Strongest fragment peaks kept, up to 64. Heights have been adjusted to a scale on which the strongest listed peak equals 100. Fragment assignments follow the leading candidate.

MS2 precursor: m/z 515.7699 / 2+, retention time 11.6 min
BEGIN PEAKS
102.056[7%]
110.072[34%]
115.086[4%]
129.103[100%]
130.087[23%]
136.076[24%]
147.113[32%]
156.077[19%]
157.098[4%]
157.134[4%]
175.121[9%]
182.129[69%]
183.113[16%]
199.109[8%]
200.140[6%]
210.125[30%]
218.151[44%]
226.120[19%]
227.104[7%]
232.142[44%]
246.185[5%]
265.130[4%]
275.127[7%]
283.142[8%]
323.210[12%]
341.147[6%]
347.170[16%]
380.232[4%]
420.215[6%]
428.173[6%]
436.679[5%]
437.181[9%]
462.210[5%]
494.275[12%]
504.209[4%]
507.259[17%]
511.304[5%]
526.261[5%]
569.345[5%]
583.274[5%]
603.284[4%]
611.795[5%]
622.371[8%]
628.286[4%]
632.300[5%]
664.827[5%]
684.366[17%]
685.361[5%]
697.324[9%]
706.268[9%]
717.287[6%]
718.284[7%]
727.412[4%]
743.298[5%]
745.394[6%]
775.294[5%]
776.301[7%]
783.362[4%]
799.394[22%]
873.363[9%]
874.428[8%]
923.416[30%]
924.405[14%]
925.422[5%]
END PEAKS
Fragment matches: {"y(2)": 232.142, "b(7)": 799.394, "b(6)": 684.366, "precursor-NH3++": 507.259, "y(3)": 347.170, "y(1)": 175.121, "y(8)": 874.428, "imm. E": 102.056, "y(7)": 745.394, "y(6)": 632.300, "b(5)": 569.345}
Call: RELGIDDGR (0.99)
Modifications: none
Formula: C41H71N15O16
Matched intensity: 18%
Bonds covered: 7 of 8
Source protein: Lon protease homolog, mitochondrial (PIM1, P36775)
Precursor neutral mass: 1029.525 Da

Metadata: The sample was obtained from Saccharomyces cerevisiae. Experimental condition: material: mitochondria; genotype: fmp40 deletion; method: Orbitrap Exploris 480, DDA positive mode. Cleavage enzyme: trypsin. Fragmentation | HCD.